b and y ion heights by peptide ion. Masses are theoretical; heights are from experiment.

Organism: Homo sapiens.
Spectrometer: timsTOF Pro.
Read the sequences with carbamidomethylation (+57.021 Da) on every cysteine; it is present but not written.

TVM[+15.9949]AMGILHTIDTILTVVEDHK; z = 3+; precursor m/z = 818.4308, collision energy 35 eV
348.159,999 = b3
864.457,925 = b16++
827.426,859 = y7
700.849,843 = b13++
550.236,784 = b5
284.172,777 = y2
867.475,644 = y15++
470.759,629 = y8++
726.378,540 = y6
528.241,518 = y4
940.510,303 = y8
1053.567,89 = y19++

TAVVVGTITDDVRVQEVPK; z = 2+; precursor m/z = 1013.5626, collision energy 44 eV
470.297,999 = b5
343.234,879 = y3
371.229,855 = b4
855.505,823 = y7
244.166,703 = y2
527.319,703 = b6
957.525,671 = b10
954.573,488 = y8
1499.806,448 = y13
842.498,368 = b9
1285.675,256 = y11

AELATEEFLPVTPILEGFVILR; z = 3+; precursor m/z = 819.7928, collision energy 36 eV
629.382,999 = y11++
578.858,959 = y10++
704.445,786 = y6
891.409,578 = b8
288.203,573 = y2
500.355,548 = y4
783.984,517 = y14++
401.287,512 = y3
727.443,482 = y13++
385.208,472 = b4
615.298,467 = b6
314.171,456 = b3
1004.494,436 = b9
647.424,411 = y5
833.488,309 = y7
486.256,304 = b5
1156.709,274 = y10
1200.615,269 = b11
946.572,213 = y8
744.341,208 = b7
1301.662,203 = b12
1059.656,198 = y9

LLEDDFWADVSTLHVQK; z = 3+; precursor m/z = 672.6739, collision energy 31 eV
951.965,999 = y16++
513.783,924 = y9++
911.531,869 = y8
821.891,670 = b14++
511.299,645 = y4
586.272,633 = b5
895.423,559 = y15++
1097.595,472 = y10
1026.558,447 = y9
356.218,403 = b3
812.462,360 = y7
642.341,323 = y11++
733.340,316 = b6
919.420,298 = b7
1105.484,273 = b9
549.301,242 = y10++
725.430,81 = y6
1204.552,62 = b10

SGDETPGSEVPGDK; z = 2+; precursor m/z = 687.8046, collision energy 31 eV
416.214,999 = y4
389.130,657 = b4
885.431,621 = y9
644.325,613 = y6
490.178,577 = b5
788.378,444 = y8
959.395,413 = b10
515.282,395 = y5
986.479,373 = y10
860.327,369 = b9
260.088,351 = b3
1115.521,298 = y11
587.231,284 = b6

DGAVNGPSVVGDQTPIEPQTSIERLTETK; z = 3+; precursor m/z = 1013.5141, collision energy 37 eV
343.161,999 = b4
871.470,668 = y15++
766.402,662 = y13++
1263.158,662 = y23++
701.880,640 = y12++
1121.582,519 = y20++
921.994,491 = y16++
1072.047,469 = y19++
244.093,447 = b3
1348.691,447 = y25++
514.226,414 = b6
896.447,403 = b10
797.379,320 = b9
1068.496,298 = b12
457.204,110 = b5
876.479,94 = y7

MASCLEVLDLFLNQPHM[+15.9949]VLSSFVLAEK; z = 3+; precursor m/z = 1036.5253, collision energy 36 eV
692.274,999 = b6
1159.117,918 = y20++
737.392,857 = y13++
801.421,857 = y14++
791.343,783 = b7
904.427,776 = b8
1045.061,709 = y18++
1102.575,648 = y19++
914.985,641 = y16++
1208.651,567 = y21++
1019.454,540 = b9
858.443,533 = y15++
450.148,513 = b4
988.519,500 = y17++
1132.538,378 = b10
563.232,270 = b5
1392.690,270 = b12
880.477,196 = y8
793.445,182 = y7
460.277,74 = y4
1273.172,61 = y22++

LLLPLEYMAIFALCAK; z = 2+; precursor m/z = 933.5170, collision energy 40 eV
378.181,999 = y3
340.259,890 = b3
562.302,753 = y5
1024.532,652 = y9
973.543,601 = b8
842.502,594 = b7
893.491,514 = y8
1187.595,507 = y10
709.370,297 = y6
679.439,232 = b6
1157.664,72 = b10
227.175,65 = b2
822.454,65 = y7

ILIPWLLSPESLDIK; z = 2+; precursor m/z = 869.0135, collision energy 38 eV
340.259,999 = b3
801.435,923 = y7
888.467,611 = y8
936.592,611 = b8
375.224,603 = y3
437.312,597 = b4
736.476,597 = b6
488.308,555 = y4
227.175,534 = b2
1114.635,520 = y10
623.392,513 = b5
1001.551,513 = y9
1162.687,458 = b10
1397.767,416 = y12
575.340,361 = y5
260.197,354 = y2
1300.715,215 = y11
849.560,180 = b7

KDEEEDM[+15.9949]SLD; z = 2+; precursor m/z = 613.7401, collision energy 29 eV
502.214,999 = b4
893.319,975 = b7
373.172,869 = b3
980.351,739 = b8
746.284,528 = b6
631.257,382 = b5

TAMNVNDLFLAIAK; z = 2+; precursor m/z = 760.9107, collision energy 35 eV
304.133,999 = b3
890.535,988 = y8
418.175,909 = b4
402.271,842 = y4
775.508,842 = y7
662.424,831 = y6
859.398,797 = b8
1004.578,797 = y9
1103.646,752 = y10
331.234,719 = y3
1217.689,674 = y11
517.244,460 = b5
218.150,449 = y2
515.355,438 = y5
1190.587,225 = b11
1348.729,225 = y12
746.314,112 = b7
1006.466,101 = b9

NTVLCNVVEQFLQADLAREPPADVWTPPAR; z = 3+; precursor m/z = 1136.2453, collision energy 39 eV
603.817,999 = y11++
428.250,748 = b4
1433.713,691 = b25++
216.098,603 = b2
440.262,584 = y4
1304.630,502 = b11
995.511,415 = y18++
1410.227,390 = y25++
931.481,314 = y17++
801.392,289 = b7
588.281,276 = b5
668.338,270 = y12++
1101.055,195 = b19++
900.461,75 = b8

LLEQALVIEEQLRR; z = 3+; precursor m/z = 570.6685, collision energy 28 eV
742.415,999 = y12++
613.864,764 = y10++
356.218,740 = b3
578.346,508 = y9++
798.957,480 = y13++
677.894,460 = y11++
472.270,370 = y7++
521.804,325 = y8++
331.220,318 = y2
415.728,297 = y6++
555.314,283 = b5
484.277,277 = b4
701.405,235 = y5
572.363,194 = y4
943.532,190 = y7
1138.635,138 = b10
668.398,114 = b6

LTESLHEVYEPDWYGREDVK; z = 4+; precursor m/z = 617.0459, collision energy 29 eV
405.703,999 = b7++
526.762,979 = y8++
601.290,902 = b10++
246.181,847 = y2
810.399,689 = b7
697.323,648 = y11++
632.801,641 = y10++
778.854,620 = y12++
1017.981,531 = y16++
646.352,469 = y5
828.389,469 = y13++
703.373,448 = y6
866.437,413 = y7
909.468,407 = b8
1264.596,276 = y10
544.298,262 = b5
1072.531,179 = b9
1052.516,172 = y8
361.208,165 = y3
344.182,69 = b3